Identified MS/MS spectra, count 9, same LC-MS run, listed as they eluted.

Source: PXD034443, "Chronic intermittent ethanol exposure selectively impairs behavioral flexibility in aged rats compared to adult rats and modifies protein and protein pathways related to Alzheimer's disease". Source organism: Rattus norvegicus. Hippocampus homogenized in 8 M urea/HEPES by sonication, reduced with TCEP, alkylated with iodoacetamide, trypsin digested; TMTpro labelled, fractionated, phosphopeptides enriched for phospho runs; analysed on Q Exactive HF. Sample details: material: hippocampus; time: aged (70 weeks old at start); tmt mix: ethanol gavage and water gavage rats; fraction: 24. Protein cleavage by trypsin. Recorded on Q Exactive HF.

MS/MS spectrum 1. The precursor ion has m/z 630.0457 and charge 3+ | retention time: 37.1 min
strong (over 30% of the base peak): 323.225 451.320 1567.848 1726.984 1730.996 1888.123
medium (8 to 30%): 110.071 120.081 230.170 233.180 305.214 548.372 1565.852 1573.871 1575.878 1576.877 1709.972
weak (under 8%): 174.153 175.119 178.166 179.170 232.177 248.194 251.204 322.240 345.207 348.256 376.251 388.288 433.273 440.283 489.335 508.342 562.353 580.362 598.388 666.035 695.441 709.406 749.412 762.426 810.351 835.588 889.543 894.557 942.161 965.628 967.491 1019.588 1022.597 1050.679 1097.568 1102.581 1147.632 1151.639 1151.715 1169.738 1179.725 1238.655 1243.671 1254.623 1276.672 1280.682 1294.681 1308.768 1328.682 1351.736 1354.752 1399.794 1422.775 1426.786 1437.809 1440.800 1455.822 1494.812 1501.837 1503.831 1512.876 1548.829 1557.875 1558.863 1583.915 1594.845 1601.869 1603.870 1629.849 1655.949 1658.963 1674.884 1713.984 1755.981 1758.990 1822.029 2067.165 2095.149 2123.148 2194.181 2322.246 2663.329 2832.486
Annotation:
305.21 whole tag
348.26 a1
376.25 b1
451.32 y1
489.34 b2
562.35 y2-H2O
580.36 y2
709.41 y3
967.49 y5
1050.68 b4
1179.73 b5
1308.77 b6
1399.79 y6
1437.81 b7
1512.88 y7
1888.12 precursor
Potential peptides:
1. [+304.2071]-ALK[+304.2071]EEEEK[+304.2071] [90%]
Explained intensity: 21%
Taxon: Rattus norvegicus

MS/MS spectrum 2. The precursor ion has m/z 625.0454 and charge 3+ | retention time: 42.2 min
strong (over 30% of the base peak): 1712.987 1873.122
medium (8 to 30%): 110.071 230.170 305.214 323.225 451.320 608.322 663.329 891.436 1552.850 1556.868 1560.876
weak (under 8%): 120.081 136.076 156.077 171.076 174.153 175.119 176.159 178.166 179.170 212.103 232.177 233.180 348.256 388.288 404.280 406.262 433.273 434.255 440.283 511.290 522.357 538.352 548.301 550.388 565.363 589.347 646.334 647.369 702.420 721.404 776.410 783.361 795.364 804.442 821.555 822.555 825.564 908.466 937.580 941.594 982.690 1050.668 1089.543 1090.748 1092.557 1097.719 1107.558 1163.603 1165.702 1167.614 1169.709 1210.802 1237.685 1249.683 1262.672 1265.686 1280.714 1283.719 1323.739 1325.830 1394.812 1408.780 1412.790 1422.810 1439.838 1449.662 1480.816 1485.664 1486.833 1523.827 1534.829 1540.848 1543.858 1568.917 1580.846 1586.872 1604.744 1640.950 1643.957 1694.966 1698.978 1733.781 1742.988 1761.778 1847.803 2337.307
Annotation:
305.21 whole tag
433.27 b1
451.32 y1
548.30 b2
550.39 y2
663.33 b3
776.41 b4
891.44 b5
982.69 y3
1097.72 y4
1210.80 y5
1323.74 b6
1325.83 y6
1394.81 a7
1422.81 b7
1873.12 precursor
Potential peptides:
1. [+304.2071]-QDDIDK[+304.2071]VK[+304.2071] [90%]
Explained intensity: 23%
Taxon: Rattus norvegicus

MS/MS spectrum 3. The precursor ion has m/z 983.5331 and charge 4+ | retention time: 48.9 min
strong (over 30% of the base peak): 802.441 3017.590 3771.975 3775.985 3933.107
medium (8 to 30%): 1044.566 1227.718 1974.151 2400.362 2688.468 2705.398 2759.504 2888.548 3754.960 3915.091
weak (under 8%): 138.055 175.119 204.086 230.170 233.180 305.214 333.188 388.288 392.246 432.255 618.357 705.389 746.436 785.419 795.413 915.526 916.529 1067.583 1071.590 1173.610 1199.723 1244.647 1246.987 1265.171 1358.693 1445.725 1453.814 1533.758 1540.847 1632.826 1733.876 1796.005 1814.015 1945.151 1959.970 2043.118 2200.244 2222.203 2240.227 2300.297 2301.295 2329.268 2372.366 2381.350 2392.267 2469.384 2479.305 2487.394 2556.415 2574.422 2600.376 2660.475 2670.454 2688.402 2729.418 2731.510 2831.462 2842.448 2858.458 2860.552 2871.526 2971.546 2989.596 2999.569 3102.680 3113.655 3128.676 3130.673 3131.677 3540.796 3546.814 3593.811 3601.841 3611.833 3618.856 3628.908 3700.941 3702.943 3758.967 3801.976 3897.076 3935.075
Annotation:
175.12 y1
305.21 whole tag
333.19 y3
392.25 b1
432.26 y4
618.36 y6
705.39 y7
785.42 y8-NH3
795.41 b5
802.44 y8
915.53 y9
1044.57 y10
1173.61 y11
1199.72 a6
1227.72 b6
1244.65 y12
1358.69 y13
1445.73 y14
1453.81 b8
1540.85 b9
2300.30 b13
2381.35 b14-H2O
2469.38 b15-NH3
2556.42 b16-NH3
2670.45 b17-NH3
2999.57 b20-NH3
Potential peptides:
1. [+304.2071]-SSTSQK[+304.2071]PESK[+304.2071]PETVSSNAEEIPSSVVASR [99%]
Explained intensity: 20%
Taxon: Rattus norvegicus

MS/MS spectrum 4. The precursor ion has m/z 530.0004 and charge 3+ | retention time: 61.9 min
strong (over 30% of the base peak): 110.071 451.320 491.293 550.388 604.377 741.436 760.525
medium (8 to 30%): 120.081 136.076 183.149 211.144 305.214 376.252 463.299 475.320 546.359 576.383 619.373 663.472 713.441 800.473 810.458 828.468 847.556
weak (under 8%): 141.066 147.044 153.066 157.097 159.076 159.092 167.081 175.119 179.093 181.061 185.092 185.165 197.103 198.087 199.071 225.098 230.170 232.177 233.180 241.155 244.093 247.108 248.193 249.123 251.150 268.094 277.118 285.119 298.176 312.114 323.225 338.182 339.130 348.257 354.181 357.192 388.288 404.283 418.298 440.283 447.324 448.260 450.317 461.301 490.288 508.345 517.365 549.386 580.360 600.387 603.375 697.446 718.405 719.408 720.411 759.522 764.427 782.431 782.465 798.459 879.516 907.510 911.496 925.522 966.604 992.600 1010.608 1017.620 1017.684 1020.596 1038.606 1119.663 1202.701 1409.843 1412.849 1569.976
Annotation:
110.07 H immonium
157.10 SP-CO internal
159.09 W immonium
167.08 SP-H2O internal
183.15 PL-CO internal
185.09 SP internal
197.10 HS-CO internal
211.14 PL internal
225.10 HS internal
251.15 LH internal
298.18 SPL internal
305.21 whole tag
338.18 LHS internal
451.32 y1
463.30 a1
491.29 b1
550.39 y2
576.38 a2
604.38 b2
663.47 y3
713.44 a3
741.44 b3
760.53 y4
800.47 a4
810.46 b4-H2O
828.47 b4
847.56 y5
907.51 b5-H2O
925.52 b5
966.60 y6-H2O
1010.61 a6
1020.60 b6-H2O
1038.61 b6
1119.66 b7-H2O
Potential peptides:
1. [+304.2071]-WLHSPLVK[+304.2071] [99%]
Explained intensity: 69%

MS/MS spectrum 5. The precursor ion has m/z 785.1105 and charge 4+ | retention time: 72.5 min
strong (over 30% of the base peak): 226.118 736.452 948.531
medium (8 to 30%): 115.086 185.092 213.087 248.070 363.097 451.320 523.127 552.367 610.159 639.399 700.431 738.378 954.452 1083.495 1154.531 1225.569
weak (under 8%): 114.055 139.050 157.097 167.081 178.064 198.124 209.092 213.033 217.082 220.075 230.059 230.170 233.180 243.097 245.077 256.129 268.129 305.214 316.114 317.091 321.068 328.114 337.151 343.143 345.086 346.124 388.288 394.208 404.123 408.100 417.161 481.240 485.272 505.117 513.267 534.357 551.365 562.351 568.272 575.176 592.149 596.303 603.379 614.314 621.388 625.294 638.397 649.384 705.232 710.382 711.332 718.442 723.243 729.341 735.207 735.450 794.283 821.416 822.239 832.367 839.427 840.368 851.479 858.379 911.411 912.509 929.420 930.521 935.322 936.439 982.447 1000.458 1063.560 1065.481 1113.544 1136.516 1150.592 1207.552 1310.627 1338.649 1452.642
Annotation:
114.06 b1
157.10 PS-CO internal
167.08 PS-H2O internal
185.09 PS internal
198.12 PQ-CO internal
213.09 DP internal
217.08 TD internal
220.08 SC[+57.0215]-CO internal
226.12 PQ internal
230.06 SC[+57.0215]-H2O internal
243.10 b2
245.08 DE internal
248.07 SC[+57.0215] internal
256.13 PAS internal
305.21 whole tag
316.11 DEA internal
321.07 C[+57.0215]C[+57.0215] internal
328.11 DPD internal
345.09 C[+57.0215]SD-H2O internal
346.12 TDE internal
363.10 C[+57.0215]SD internal
394.21 PQPA internal
408.10 SC[+57.0215]C[+57.0215] internal
417.16 TDEA internal
451.32 y1
481.24 PQPAS internal
513.27 PASSGL internal
523.13 C[+57.0215]C[+57.0215]SD internal
534.36 y2-H2O
552.37 y2
568.27 PQPASS internal
621.39 y3-H2O
639.40 y3
718.44 y4-H2O
736.45 y4
851.48 y5
930.52 y6-H2O
948.53 y6
1063.56 y7
1150.59 y8
1310.63 y9
1452.64 y10-H2O
Potential peptides:
1. [+42.0106]-AEPQPASSGLTDEAALSC[+57.0215]C[+57.0215]SDPDPSTK[+304.2071] [90%]
Explained intensity: 65%
Taxon: Rattus norvegicus

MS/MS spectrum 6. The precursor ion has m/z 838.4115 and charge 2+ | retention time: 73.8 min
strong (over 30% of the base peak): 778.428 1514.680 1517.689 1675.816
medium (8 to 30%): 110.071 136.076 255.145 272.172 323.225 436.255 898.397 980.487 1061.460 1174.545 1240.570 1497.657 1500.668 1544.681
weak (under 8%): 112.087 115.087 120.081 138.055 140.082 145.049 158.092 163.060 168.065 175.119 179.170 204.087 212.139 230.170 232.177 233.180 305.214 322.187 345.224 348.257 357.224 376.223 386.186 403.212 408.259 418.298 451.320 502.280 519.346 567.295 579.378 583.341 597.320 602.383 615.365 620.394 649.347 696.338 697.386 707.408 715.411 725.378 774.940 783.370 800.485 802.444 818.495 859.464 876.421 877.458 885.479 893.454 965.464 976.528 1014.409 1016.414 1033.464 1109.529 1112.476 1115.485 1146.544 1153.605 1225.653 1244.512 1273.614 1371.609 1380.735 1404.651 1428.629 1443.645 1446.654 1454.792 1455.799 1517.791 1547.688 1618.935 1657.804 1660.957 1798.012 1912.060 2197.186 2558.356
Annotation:
112.09 R-NH3 immonium
136.08 Y immonium
158.09 y1-NH3
175.12 y1
255.15 y2-NH3
272.17 y2
305.21 whole tag
376.22 YIV internal
386.19 y3-NH3
403.21 y3
408.26 a1
436.26 b1
502.28 y4
567.30 b2
615.37 y5
696.34 b3
778.43 y6
783.37 b4
876.42 y7-NH3
893.45 y7
898.40 b5
980.49 y8
1033.46 a6
1061.46 b6
1109.53 y9
1146.54 a7
1174.55 b7
1240.57 y10
1273.61 b8
1404.65 b9
1675.82 precursor
Potential peptides:
1. [+304.2071]-MMESDYIVMPR [99%]
Explained intensity: 45%
Taxon: Rattus norvegicus

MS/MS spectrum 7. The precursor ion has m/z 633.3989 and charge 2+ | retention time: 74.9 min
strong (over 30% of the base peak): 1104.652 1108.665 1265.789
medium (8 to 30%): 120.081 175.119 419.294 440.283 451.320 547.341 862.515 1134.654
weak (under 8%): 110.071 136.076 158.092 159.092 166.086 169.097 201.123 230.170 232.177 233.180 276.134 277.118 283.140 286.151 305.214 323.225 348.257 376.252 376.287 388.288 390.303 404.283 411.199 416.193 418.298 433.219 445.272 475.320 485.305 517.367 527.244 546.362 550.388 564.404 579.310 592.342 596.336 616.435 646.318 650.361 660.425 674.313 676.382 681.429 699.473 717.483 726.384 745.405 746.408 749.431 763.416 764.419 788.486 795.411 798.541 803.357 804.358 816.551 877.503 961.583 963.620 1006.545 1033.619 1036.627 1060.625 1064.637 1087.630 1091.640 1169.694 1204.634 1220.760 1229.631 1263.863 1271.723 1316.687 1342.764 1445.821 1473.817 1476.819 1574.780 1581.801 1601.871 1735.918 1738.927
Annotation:
120.08 F immonium
158.09 y1-NH3
175.12 y1
286.15 y2-NH3
305.21 whole tag
376.29 a1
404.28 b1
433.22 y3-NH3
517.37 b2
616.44 b3
650.36 y5
699.47 b4-H2O
717.48 b4
749.43 y6
798.54 b5-H2O
816.55 b5
862.52 y7
963.62 b6
1265.79 precursor
Potential peptides:
1. [+304.2071]-VLVTVFQR [90%]
Explained intensity: 32%

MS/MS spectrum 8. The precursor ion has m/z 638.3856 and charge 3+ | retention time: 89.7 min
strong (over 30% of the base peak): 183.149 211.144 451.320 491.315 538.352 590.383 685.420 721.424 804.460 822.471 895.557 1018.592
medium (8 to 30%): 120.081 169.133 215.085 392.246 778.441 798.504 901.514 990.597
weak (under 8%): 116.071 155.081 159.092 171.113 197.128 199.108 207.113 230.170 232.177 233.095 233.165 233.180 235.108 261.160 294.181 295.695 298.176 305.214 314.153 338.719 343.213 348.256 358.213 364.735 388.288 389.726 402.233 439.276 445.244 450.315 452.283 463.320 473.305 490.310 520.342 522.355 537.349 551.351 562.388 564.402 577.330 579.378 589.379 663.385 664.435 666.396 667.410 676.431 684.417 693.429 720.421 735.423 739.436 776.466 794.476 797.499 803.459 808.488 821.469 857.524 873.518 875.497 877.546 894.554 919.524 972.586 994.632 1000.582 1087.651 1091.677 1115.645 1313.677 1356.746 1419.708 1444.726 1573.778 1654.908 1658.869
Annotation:
120.08 F immonium
169.13 PV-CO internal
171.11 TP-CO internal
183.15 PL-CO internal
197.13 PV internal
199.11 TP internal
207.11 FS-CO internal
211.14 PL internal
215.09 MT-H2O internal
233.10 MT internal
233.17 LF-CO internal
235.11 FS internal
261.16 LF internal
294.18 PVP internal
298.18 TPV internal
305.21 whole tag
343.21 y3++
358.21 PLF internal
392.25 b1
439.28 y5-H2O++
445.24 PLFS internal
451.32 y1
463.32 a2
473.31 b2-H2O
491.32 b2
520.34 y2-H2O
538.35 y2
562.39 a3
590.38 b3
667.41 y3-H2O
685.42 y3
693.43 a4
721.42 b4
794.48 a5
798.50 y4
804.46 b5-H2O
822.47 b5
877.55 y5-H2O
895.56 y5
901.51 b6-H2O
919.52 b6
990.60 a7
994.63 y6
1000.58 b7-H2O
1018.59 b7
1087.65 a8
1091.68 y7
1115.65 b8
Potential peptides:
1. [+304.2071]-SVVMTPVPLFSK[+304.2071] [99%]
Explained intensity: 87%
Taxon: Rattus norvegicus

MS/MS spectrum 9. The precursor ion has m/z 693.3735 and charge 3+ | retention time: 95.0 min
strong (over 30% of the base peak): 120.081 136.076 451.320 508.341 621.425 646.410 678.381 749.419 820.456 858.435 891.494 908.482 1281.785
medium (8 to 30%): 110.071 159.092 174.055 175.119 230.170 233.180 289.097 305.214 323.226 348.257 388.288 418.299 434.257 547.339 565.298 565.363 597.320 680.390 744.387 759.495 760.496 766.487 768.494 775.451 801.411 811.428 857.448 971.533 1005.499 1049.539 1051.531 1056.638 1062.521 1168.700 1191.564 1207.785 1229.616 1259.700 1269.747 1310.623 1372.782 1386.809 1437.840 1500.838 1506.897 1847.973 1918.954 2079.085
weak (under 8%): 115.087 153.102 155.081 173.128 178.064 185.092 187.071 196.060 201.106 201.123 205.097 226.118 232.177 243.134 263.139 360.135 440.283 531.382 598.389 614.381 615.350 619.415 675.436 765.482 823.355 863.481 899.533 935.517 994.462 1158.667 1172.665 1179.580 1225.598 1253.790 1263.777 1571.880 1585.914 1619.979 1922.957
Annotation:
120.08 F immonium
305.21 whole tag
360.14 AC[+57.0215]Q internal
434.26 b1
451.32 y1
508.34 y2
565.30 b2
621.43 y3
678.38 b3
749.42 b4
768.49 y4
820.46 b5
891.49 b6
899.53 y5
1051.53 b7
1179.58 b8
1310.62 b9
Potential peptides:
1. [+304.2071]-EMLAAAC[+57.0215]QMFLGK[+304.2071] [99%]
Explained intensity: 40%